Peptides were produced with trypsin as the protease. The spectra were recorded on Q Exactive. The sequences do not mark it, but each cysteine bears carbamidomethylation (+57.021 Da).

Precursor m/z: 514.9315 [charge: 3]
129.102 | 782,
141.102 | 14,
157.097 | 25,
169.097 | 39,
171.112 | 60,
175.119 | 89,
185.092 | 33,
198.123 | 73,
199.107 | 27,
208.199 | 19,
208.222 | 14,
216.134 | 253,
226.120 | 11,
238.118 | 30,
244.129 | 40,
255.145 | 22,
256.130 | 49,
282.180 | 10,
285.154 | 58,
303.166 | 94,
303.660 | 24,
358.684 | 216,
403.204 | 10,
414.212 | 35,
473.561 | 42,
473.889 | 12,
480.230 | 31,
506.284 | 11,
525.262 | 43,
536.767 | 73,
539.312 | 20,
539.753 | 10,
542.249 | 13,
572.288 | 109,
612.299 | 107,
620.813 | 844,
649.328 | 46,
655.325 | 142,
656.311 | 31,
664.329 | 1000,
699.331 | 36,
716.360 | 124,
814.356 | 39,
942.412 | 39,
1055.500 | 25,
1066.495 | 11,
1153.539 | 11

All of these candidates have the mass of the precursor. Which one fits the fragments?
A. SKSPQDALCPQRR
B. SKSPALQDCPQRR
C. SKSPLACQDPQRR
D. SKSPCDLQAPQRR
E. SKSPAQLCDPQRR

Best fit: B
For the b and y ions, the match counts are 9 for A, 11 for B, 7 for C, 6 for D and 7 for E.

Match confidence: very high
Annotation: [(141.102, "internal PA-CO"), (157.097, "internal SP-CO"), (169.097, "internal PA"), (175.119, "y1+"), (185.092, "internal SP"), (198.123, "b2-H2O+"), (199.107, "b2-NH3+"), (216.134, "b2+"), (226.120, "internal PQ"), (238.118, "internal SPA-H2O"), (256.130, "internal SPA"), (282.180, "internal PAL"), (285.154, "b3-H2O+"), (303.166, "b3+"), (358.684, "y5++"), (414.212, "b8++"), (480.230, "y7++"), (525.262, "internal PALQD"), (536.767, "y8++"), (542.249, "internal CPQR"), (572.288, "y9++"), (612.299, "y10-NH3++"), (620.813, "y10++"), (655.325, "y11-H2O++"), (664.329, "y11++"), (699.331, "y5-NH3+"), (716.360, "y5+"), (814.356, "y6-NH3+"), (942.412, "y7-NH3+"), (1055.500, "y8-NH3+"), (1066.495, "b10-H2O+")]